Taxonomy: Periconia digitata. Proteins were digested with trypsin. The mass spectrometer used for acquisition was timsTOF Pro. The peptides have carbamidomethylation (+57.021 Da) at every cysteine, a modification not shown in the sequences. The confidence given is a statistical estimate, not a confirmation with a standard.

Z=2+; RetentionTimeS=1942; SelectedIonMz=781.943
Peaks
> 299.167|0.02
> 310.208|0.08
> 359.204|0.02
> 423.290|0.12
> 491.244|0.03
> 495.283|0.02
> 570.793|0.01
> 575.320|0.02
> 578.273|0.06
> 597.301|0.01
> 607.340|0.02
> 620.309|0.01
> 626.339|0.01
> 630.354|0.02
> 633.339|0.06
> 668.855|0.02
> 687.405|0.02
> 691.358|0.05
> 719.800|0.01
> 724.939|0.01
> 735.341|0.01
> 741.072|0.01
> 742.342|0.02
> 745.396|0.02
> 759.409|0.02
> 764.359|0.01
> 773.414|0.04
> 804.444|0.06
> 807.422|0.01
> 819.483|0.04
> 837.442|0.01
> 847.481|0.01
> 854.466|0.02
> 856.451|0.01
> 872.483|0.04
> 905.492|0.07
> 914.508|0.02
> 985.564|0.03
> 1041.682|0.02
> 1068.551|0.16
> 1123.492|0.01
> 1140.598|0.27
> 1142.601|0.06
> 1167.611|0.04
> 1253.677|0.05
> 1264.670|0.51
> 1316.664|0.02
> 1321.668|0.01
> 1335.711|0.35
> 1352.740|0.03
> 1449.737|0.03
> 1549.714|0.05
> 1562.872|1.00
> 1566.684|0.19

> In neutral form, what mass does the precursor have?
1561.871 Da; that is (m/z − 1.00728) times 2.

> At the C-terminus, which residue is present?
That is arginine (R).

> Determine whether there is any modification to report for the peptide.
Negative.

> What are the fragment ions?
1562.872 prec, 1335.711 y13-NH3, 1140.598 y11, 423.290 b4, 310.208 b3, 1253.677 y12, 773.414 prec-NH3 2+, 819.483 b8, 1352.740 y13, 630.354 y6, 359.204 y3, 914.508 y9, 570.793 y11 2+

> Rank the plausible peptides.
PIVLPEGINGTIPSR (high, 99%)

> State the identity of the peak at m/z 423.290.
m/z 423.290 is due to b4, that is, the first 4 residues (PIVL), charge 1+.

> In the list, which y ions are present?
y3, y6, y9, y11, y12 and y13.

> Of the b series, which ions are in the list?
b3, b4 and b8.